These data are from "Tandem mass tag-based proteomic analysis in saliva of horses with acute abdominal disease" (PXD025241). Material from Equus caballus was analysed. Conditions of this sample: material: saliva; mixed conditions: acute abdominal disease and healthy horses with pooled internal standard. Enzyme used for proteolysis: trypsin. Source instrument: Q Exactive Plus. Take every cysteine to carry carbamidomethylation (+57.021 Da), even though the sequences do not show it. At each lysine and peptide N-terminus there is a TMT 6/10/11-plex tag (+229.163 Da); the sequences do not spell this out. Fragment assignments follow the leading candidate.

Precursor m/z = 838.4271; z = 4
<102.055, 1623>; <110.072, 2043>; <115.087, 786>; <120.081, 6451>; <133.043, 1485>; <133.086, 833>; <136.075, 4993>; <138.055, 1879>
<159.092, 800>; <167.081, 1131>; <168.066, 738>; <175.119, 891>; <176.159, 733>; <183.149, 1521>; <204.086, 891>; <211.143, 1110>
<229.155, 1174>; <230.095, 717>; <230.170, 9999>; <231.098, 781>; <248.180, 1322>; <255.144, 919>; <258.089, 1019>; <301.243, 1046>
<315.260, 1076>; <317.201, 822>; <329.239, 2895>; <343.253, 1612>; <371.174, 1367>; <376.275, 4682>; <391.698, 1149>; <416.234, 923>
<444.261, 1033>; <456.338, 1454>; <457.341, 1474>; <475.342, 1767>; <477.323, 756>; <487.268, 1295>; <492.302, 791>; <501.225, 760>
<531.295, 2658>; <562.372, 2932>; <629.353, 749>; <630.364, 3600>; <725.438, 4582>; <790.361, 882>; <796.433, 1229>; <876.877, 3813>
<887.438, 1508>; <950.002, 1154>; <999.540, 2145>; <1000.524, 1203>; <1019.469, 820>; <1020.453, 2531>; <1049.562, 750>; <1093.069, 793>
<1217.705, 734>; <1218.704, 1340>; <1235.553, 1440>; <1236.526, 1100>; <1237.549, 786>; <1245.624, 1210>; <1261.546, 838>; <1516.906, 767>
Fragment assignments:
376.275	y1 +K
475.342	y2 +V
562.372	y3 +S
725.438	y4 +Y
950.002	y13 2+
999.540	y14 2+ +V
329.239	b1 +V
444.261	b2 +N(+0.98)
790.361	b5 +GEC
1020.453	b7 +TE
1236.526	b9-H2O
301.243	a1
102.055	imm. E
120.081	imm. F
133.043	imm. C(cam)
136.075	imm. Y
230.170	whole tag
Sequence: VN(+0.98)GECTEFSVVADKTEEDGVYSVK
Est. probability: 0.90
Modified residues: deamidation on N2; Chemical formula: C137[13C]12H235N30[15N]3O51S; Error: -1.5 ppm; Bond coverage: 10 of 23